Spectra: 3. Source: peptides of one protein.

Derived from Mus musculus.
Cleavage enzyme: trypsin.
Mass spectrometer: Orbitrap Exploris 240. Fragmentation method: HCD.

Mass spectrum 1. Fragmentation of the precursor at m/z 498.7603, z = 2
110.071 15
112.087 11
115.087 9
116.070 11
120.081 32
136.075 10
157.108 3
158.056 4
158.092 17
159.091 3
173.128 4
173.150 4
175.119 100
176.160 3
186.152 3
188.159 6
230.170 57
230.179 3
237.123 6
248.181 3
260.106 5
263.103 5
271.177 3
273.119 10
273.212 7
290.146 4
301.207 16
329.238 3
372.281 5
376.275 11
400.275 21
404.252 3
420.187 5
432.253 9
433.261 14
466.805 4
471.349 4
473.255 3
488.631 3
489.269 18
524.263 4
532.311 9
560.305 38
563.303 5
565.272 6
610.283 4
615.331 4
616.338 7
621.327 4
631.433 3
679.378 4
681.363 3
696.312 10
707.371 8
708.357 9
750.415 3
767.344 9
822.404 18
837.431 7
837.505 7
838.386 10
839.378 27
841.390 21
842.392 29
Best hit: [TMT6plex]-AMGAFDR
Probability correct: 99%
Explained peaks:
110.071 15 ?
112.087 11 immonium R-NH3
115.087 9 ?
116.070 11 ?
120.081 32 immonium F
136.075 10 ?
157.108 3 y(1)-H2O
158.056 4 ?
158.092 17 y(1)-NH3
159.091 3 ?
173.128 4 ?
173.150 4 ?
175.119 100 y(1)
176.160 3 ?
186.152 3 ?
188.159 6 ?
230.170 57 cleaved tag
230.179 3 ?
237.123 6 ?
248.181 3 ?
260.106 5 internal MGA
263.103 5 internal FD
271.177 3 ?
273.119 10 y(2)-NH3
273.212 7 a(1)
290.146 4 y(2)
301.207 16 b(1)
329.238 3 ?
372.281 5 ?
376.275 11 ?
400.275 21 ?
404.252 3 a(2)
420.187 5 y(3)-NH3
432.253 9 ?
433.261 14 ?
466.805 4 ?
471.349 4 ?
473.255 3 ?
488.631 3 ?
489.269 18 b(3)
524.263 4 ?
532.311 9 a(4)
560.305 38 b(4)
563.303 5 ?
565.272 6 y(5)
610.283 4 ?
615.331 4 ?
616.338 7 ?
621.327 4 ?
631.433 3 ?
679.378 4 a(5)
681.363 3 ?
696.312 10 y(6)
707.371 8 b(5)
708.357 9 ?
750.415 3 ?
767.344 9 ?
822.404 18 b(6)
837.431 7 ?
837.505 7 ?
838.386 10 ?
839.378 27 ?
841.390 21 ?
842.392 29 ?

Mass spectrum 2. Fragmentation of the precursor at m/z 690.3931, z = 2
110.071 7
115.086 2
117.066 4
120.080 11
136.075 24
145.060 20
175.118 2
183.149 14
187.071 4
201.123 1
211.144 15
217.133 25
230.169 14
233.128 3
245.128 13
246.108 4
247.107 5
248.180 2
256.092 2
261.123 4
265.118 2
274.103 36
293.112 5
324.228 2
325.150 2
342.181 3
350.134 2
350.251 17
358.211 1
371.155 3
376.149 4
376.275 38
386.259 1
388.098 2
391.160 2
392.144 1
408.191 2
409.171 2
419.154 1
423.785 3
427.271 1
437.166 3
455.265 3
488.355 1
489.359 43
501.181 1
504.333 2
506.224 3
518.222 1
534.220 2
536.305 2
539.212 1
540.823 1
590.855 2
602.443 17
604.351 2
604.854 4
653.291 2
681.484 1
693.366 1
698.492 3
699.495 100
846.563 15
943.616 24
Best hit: SGEYPFPLIK[TMT6plex]
Probability correct: 99%
Explained peaks:
110.071 7 ?
115.086 2 ?
117.066 4 a(2)
120.080 11 immonium F
136.075 24 immonium Y
145.060 20 b(2)
175.118 2 ?
183.149 14 internal PL-CO
187.071 4 internal GE
201.123 1 ?
211.144 15 internal PL
217.133 25 internal PF-CO
230.169 14 cleaved tag
233.128 3 internal YP-CO
245.128 13 internal PF
246.108 4 a(3)
247.107 5 ?
248.180 2 ?
256.092 2 b(3)-H2O
261.123 4 internal YP
265.118 2 internal EY-CO
274.103 36 b(3)
293.112 5 internal EY
324.228 2 internal PLI
325.150 2 ?
342.181 3 internal PFP
350.134 2 internal GEY
350.251 17 ?
358.211 1 internal FPL
371.155 3 ?
376.149 4 ?
376.275 38 y(1)
386.259 1 ?
388.098 2 ?
391.160 2 ?
392.144 1 ?
408.191 2 internal YPF
409.171 2 a(4)
419.154 1 b(4)-H2O
423.785 3 y(5)++
427.271 1 ?
437.166 3 b(4)
455.265 3 internal PFPL
488.355 1 ?
489.359 43 y(2)
501.181 1 ?
504.333 2 ?
506.224 3 a(5)
518.222 1 ?
534.220 2 b(5)
536.305 2 ?
539.212 1 ?
540.823 1 ?
590.855 2 ?
602.443 17 y(3)
604.351 2 ?
604.854 4 ?
653.291 2 ?
681.484 1 y(4)-H2O
693.366 1 ?
698.492 3 ?
699.495 100 y(4)
846.563 15 y(5)
943.616 24 y(6)

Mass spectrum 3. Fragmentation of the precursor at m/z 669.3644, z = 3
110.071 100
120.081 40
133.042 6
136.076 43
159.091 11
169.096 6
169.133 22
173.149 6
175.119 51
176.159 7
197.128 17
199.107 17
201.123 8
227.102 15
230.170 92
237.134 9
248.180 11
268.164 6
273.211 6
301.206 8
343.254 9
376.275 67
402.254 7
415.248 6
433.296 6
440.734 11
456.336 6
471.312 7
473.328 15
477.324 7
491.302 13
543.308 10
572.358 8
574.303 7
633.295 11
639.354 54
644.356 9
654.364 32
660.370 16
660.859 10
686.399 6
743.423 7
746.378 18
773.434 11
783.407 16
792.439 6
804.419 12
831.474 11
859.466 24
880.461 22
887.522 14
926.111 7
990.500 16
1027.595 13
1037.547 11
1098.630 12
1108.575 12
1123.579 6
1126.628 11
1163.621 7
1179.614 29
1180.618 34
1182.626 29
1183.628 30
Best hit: FAREEIIPVAPEYDK[TMT6plex]
Probability correct: 99%
Explained peaks:
110.071 100 ?
120.081 40 immonium F
133.042 6 ?
136.076 43 immonium Y
159.091 11 ?
169.096 6 ?
169.133 22 ?
173.149 6 ?
175.119 51 ?
176.159 7 ?
197.128 17 ?
199.107 17 ?
201.123 8 ?
227.102 15 ?
230.170 92 cleaved tag
237.134 9 ?
248.180 11 ?
268.164 6 internal PVA
273.211 6 ?
301.206 8 ?
343.254 9 ?
376.275 67 y(1)
402.254 7 ?
415.248 6 ?
433.296 6 ?
440.734 11 y(5)++
456.336 6 ?
471.312 7 ?
473.328 15 ?
477.324 7 ?
491.302 13 y(2)
543.308 10 ?
572.358 8 ?
574.303 7 ?
633.295 11 b(5)
639.354 54 ?
644.356 9 ?
654.364 32 y(3)
660.370 16 ?
660.859 10 ?
686.399 6 ?
743.423 7 ?
746.378 18 b(6)
773.434 11 ?
783.407 16 y(4)
792.439 6 ?
804.419 12 ?
831.474 11 a(7)
859.466 24 b(7)
880.461 22 y(5)
887.522 14 ?
926.111 7 ?
990.500 16 ?
1027.595 13 ?
1037.547 11 ?
1098.630 12 a(10)
1108.575 12 ?
1123.579 6 ?
1126.628 11 b(10)
1163.621 7 ?
1179.614 29 ?
1180.618 34 ?
1182.626 29 ?
1183.628 30 ?

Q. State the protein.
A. Medium-chain specific acyl-CoA dehydrogenase, mitochondrial (Acadm, P45952).

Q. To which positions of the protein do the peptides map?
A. FAREEIIPVAPEYDK (55-69), SGEYPFPLIK (70-79), AMGAFDR (273-279).

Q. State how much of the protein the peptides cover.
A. 8% coverage, from 32 of 421 residues.